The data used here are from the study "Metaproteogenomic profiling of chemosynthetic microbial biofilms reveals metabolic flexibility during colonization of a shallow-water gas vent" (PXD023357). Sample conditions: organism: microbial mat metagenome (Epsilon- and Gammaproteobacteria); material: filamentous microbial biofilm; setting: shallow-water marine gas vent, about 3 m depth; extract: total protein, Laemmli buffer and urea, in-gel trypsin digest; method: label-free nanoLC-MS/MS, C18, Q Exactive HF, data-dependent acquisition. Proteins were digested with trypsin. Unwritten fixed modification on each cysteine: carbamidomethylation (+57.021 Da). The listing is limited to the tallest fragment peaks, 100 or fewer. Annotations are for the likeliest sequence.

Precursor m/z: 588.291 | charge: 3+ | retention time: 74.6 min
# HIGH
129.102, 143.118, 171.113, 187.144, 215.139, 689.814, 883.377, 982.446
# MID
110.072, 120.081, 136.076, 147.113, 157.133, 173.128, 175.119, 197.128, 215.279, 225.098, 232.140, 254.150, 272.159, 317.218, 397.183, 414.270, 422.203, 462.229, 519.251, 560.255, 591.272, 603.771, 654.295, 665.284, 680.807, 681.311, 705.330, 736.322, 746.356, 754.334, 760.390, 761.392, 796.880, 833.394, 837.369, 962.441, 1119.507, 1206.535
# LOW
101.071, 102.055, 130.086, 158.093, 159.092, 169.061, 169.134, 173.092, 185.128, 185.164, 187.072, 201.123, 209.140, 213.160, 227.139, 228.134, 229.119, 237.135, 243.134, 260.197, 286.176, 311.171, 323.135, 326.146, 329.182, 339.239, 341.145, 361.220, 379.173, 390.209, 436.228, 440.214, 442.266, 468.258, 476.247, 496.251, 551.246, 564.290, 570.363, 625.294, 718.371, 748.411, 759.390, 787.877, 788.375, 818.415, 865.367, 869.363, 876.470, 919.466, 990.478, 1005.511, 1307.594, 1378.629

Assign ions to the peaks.
y1 +R	175.119
y2 +G	232.140
y4 +TE	462.229
y5 +E	591.272
y6 +Y	754.334
y7 +E	883.377
y8 +V	982.446
y9 +H	1119.507
y9++	560.255
y10 +S	1206.535
y10++	603.771
y11 +T	1307.594
y11++	654.295
y12 +A	1378.629
y12++	689.814
y13++ +I	746.356
y14++ +T	796.880
b2 +GI	171.113
b3 +T	272.159
y1-NH3	158.093
y6-H2O	736.322
y7-H2O	865.367
y9-H2O++	551.246
y12-H2O++	680.807
y14-H2O++	787.877
b3-H2O	254.150
a2	143.118
int IA-CO	157.133
int EG-H2O	169.061
int AT	173.092
int IA	185.128
int EG	187.072
int IT-CO	187.144
int IT-H2O	197.128
int VE-CO	201.123
int HV-CO	209.140
int IT	215.139
int SH	225.098
int VE	229.119
int HV	237.135
int TIA	286.176
int TSH	326.146
int ATSH	397.183
imm(E)	102.055
imm(H)	110.072
imm(Y)	136.076
y12-H2O++ isotope	681.311
y14-H2O++ isotope	788.375

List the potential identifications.
GITIATSHVEYETEGR - 0.99

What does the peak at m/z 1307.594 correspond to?
The m/z 1307.594 peak is y11, meaning the last 11 residues (TSHVEYETEGR), charge 1+.

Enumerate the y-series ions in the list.
y1, y2, y4, y5, y6, y7, y8, y9, y10, y11, y12, y13 and y14.